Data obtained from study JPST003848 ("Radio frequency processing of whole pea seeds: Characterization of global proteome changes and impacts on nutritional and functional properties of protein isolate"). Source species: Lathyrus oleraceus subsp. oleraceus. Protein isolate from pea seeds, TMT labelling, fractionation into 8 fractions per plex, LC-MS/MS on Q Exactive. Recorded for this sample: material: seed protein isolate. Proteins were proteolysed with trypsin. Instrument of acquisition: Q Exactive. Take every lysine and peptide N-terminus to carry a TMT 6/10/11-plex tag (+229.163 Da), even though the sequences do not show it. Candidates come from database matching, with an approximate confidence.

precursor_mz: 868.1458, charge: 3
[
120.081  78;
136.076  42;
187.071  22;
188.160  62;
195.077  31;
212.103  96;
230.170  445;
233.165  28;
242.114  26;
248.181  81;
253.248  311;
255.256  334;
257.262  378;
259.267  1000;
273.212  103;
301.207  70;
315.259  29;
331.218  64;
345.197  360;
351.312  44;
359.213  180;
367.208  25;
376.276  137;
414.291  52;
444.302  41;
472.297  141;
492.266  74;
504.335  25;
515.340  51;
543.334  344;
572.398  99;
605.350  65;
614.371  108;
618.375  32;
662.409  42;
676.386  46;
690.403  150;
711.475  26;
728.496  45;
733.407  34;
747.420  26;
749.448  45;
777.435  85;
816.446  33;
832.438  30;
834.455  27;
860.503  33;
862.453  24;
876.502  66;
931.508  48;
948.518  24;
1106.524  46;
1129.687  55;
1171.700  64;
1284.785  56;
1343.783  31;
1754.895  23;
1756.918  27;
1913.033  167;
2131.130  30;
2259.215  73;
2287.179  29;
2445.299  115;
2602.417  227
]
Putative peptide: ELAFPGSAQEVDRILENQK - 99%
Elemental formula: C109[13C]8H190N28[15N]2O36 | Precursor error: -0.5 ppm | Share of listed intensity explained: 35% | Cleavages seen: 12 of 18 | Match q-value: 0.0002 | Precursor neutral mass: 2601.416 Da
Annotated peaks: [(120.081, "imm(F)"), (230.170, "tag ion"), (242.114, "internal PGS"), (331.218, "a_1"), (359.213, "b_1"), (376.276, "y_1"), (444.302, "a_2"), (472.297, "b_2"), (504.335, "y_2"), (515.340, "a_3"), (543.334, "b_3"), (618.375, "y_3"), (662.409, "a_4"), (690.403, "b_4"), (747.420, "y_4"), (860.503, "y_5"), (931.508, "b_7"), (1129.687, "y_7"), (1343.783, "y_9"), (1913.033, "y_15"), (2131.130, "y_17"), (2602.417, "p")]